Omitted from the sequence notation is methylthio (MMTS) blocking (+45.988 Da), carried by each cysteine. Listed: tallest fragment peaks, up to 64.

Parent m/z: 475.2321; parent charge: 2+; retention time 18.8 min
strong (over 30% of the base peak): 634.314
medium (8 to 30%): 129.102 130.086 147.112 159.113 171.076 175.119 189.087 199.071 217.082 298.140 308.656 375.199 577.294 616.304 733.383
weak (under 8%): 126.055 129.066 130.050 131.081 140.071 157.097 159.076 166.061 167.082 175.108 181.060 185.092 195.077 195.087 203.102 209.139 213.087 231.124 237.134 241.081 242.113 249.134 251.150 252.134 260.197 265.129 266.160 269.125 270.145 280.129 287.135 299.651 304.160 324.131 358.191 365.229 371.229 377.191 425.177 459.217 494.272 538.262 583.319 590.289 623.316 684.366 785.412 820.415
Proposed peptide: ESVGTTAER, probability 0.99
Modifications: none
Theoretical neutral mass: 948.4512 Da
Precursor mass error: -1.7 ppm
Bonds covered: 7 of 8
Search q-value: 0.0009
Fragment assignments:
  129.10 VG-CO internal
  131.08 GT-CO internal
  157.10 VG internal
  159.08 GT internal
  175.11 TT-CO internal
  175.12 y1
  185.09 TT-H2O internal
  189.09 a2
  199.07 b2-H2O
  203.10 TT internal
  217.08 b2
  287.14 y2-NH3
  298.14 b3-H2O
  304.16 y2
  308.66 y6-H2O²⁺
  358.19 y7-H2O²⁺
  375.20 y3
  459.22 y4-NH3
  577.29 y5
  616.30 y6-H2O
  634.31 y6
  733.38 y7
  820.42 y8
Apparently also in the isolation window: KHVEEEQETTTGHELK [z=4] - y1 147.11, y2 260.20, b2 266.16, b3 365.23, b4 494.27, y5 583.32, b5 623.32, y6 684.37, y7 785.41

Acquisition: The sample comes from Marchantia polymorpha. The peptides result from digestion with trypsin. Fragmentation by HCD; spectra measured on Orbitrap Exploris 480.